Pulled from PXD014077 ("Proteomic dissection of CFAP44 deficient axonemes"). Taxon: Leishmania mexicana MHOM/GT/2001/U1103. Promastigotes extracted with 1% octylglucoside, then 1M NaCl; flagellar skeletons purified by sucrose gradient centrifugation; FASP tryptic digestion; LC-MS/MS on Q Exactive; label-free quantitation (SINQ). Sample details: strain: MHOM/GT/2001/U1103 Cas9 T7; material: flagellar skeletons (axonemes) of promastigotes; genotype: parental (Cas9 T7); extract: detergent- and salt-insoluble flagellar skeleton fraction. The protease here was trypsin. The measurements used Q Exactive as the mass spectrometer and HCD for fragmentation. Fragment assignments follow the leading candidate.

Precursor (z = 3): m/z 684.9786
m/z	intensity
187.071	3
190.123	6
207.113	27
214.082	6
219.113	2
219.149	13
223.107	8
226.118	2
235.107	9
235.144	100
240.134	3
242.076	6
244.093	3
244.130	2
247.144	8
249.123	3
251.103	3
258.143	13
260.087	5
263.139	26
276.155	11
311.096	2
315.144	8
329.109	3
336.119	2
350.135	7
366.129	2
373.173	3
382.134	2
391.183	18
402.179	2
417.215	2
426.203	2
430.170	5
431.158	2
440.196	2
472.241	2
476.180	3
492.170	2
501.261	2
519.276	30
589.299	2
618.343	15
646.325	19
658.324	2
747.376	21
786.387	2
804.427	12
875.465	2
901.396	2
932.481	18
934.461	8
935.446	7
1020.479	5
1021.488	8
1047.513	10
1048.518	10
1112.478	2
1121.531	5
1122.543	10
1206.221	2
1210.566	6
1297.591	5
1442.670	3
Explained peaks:
ion	m/z
internal-AD	187.071
internal-YA-CO	207.113
internal-SY-CO	223.107
internal-YA	235.107
a2	235.144
internal-DGS-H2O	242.076
internal-ADG	244.093
internal-KD	244.130
internal-SY	251.103
y2-H2O	258.143
internal-DGS	260.087
b2	263.139
y2	276.155
internal-GAW	315.144
internal-YDG	336.119
internal-YAD	350.135
internal-SYD	366.129
y3-H2O	373.173
y3	391.183
b3	426.203
internal-DGAW	430.170
internal-VKDE	472.241
y4-H2O	501.261
y4	519.276
y5	618.343
y6	804.427
y7	875.465
y8	932.481
y9	1047.513
y9 M+1	1048.518
y10	1210.566
y11	1297.591
Top candidate: YVYADGSSYDGAWVKDEK 99%
Modified residues: none
Formula: C93H129N21O32
Theoretical neutral mass: 2051.9113 Da
Explained intensity: 70%
Bond coverage: 12 of 17
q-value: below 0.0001
Precursor neutral mass: 2051.914 Da
Residues the ladder does not order: Y1-V2, A4-S7, E17-K18
Likely also present: VFTSWTGGGAAASR (2+), giving b2 247.144, y8 646.325, y9 747.376, y11 1020.479, y12 1121.531